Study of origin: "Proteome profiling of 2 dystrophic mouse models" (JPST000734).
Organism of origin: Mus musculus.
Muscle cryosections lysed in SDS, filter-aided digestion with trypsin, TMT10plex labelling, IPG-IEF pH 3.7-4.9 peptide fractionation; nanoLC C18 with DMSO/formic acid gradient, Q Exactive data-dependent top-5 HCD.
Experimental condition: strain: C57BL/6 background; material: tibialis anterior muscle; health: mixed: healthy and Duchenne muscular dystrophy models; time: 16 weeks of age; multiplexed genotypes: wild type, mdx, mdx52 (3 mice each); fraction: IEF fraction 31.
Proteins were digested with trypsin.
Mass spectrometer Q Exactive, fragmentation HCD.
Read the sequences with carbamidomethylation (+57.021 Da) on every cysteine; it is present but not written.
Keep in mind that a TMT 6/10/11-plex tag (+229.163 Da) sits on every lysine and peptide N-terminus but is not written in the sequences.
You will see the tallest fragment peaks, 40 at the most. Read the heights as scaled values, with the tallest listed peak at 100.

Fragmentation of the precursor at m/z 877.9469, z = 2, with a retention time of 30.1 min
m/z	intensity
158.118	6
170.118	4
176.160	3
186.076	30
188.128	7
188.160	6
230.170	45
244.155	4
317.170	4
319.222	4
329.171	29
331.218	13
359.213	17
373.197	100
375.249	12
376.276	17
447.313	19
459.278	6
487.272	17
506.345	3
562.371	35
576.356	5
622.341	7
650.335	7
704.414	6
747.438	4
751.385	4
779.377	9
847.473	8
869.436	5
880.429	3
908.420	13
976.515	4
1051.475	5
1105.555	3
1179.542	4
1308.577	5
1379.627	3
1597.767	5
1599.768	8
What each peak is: 376.276 y1 +K; 447.313 y2 +A; 576.356 y3 +E; 704.414 y4 +Q; 847.473 y5 +E[+14.0157]; 976.515 y6 +E; 1105.555 y7 +E; 359.213 b1 +E; 487.272 b2 +Q; 650.335 b3 +Y; 779.377 b4 +E; 908.420 b5 +E; 1051.475 b6 +E[+14.0157]; 1179.542 b7 +Q; 1308.577 b8 +E; 1379.627 b9 +A; 331.218 a1; 459.278 a2; 622.341 a3; 751.385 a4; 880.429 a5; 869.436 p-NH3²⁺; 230.170 cleaved tag
Candidate: EQYEEE[+14.0157]QEAK
ID confidence: 90%
Other possibilities: none found
Calculated monoisotopic mass: 1753.8776 Da
Error: +0.9 ppm
Intensity explained: 46%
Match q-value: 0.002
Residues whose order the peaks leave open: none